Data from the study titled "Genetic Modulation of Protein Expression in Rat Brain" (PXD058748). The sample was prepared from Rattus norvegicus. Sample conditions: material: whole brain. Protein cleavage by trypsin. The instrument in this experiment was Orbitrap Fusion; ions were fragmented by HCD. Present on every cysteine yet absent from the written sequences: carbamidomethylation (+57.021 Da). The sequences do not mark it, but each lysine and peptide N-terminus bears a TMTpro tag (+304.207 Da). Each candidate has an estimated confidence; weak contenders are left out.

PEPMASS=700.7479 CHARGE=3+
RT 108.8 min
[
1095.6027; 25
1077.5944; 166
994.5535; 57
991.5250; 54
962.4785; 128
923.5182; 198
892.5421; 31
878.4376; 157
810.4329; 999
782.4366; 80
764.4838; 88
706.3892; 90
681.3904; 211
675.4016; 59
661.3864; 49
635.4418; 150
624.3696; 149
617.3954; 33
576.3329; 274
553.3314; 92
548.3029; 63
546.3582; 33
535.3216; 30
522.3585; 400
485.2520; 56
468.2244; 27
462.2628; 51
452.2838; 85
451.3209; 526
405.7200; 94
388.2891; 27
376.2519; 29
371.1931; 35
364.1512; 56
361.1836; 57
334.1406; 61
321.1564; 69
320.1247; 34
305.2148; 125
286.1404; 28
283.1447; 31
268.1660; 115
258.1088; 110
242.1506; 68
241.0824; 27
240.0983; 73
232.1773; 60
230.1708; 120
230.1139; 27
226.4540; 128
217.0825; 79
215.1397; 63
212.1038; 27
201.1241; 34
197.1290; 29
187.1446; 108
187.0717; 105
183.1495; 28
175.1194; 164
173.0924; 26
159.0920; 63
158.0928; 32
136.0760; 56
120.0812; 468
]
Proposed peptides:
1. FTAGEIATIQELAK [confident]
PTMs: only the fixed ones
Chemical formula: C83[13C]14H160N18[15N]4O28
Precursor mass error: +4.5 ppm
Intensity explained: 65%
Bond coverage: 13 of 13
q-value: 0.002
Observed mass: 2099.222 Da
Interpreted peaks: {"imm. F": 120.0812, "TA internal": 173.0924, "GE internal": 187.0717, "TI-CO internal": 187.1446, "TI-H2O internal": 197.1290, "TAG-H2O internal": 212.1038, "TI internal": 215.1397, "TAG internal": 230.1139, "QE-H2O internal": 240.0983, "IQ internal": 242.1506, "QE internal": 258.1088, "tag ion": 305.2148, "IQE internal": 371.1931, "y1": 451.3209, "b1": 452.2838, "y2": 522.3585, "b2-H2O": 535.3216, "b2": 553.3314, "b3": 624.3696, "y3": 635.4418, "b4": 681.3904, "y4": 764.4838, "a5": 782.4366, "b5": 810.4329, "y5": 892.5421, "b6": 923.5182, "b7": 994.5535, "b8-H2O": 1077.5944, "b8": 1095.6027}